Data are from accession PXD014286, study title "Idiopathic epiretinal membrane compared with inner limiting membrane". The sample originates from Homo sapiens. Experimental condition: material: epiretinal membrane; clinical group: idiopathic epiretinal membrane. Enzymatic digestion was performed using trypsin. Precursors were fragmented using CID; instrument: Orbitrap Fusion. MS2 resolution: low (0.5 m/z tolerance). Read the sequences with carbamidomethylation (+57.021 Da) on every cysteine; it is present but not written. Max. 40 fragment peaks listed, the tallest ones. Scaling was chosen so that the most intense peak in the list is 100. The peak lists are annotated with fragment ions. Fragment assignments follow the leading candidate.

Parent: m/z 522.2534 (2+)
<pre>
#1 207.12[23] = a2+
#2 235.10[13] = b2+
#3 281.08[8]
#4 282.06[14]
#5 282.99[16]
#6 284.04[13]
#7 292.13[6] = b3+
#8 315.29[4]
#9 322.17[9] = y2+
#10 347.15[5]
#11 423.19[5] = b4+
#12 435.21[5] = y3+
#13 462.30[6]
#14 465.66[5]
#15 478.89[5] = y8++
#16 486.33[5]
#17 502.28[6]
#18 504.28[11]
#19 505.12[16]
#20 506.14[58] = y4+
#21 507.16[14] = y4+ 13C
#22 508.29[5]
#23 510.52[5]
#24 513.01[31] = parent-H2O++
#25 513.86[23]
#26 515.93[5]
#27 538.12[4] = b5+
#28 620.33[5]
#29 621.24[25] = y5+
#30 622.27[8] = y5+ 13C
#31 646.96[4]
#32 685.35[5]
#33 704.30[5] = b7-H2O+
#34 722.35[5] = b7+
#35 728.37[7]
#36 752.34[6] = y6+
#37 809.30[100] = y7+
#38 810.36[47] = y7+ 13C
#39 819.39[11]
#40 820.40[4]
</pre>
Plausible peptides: {"SFGMDAIFR": "almost certain, 99%"}
PTMs: none; Formula: C47H70N12O13S; Monoisotopic mass: 1042.4906 Da; Intensity explained: 67%; Bond coverage: 7 of 8; Neutral mass: 1042.492 Da; Order taken from the database: F8-R9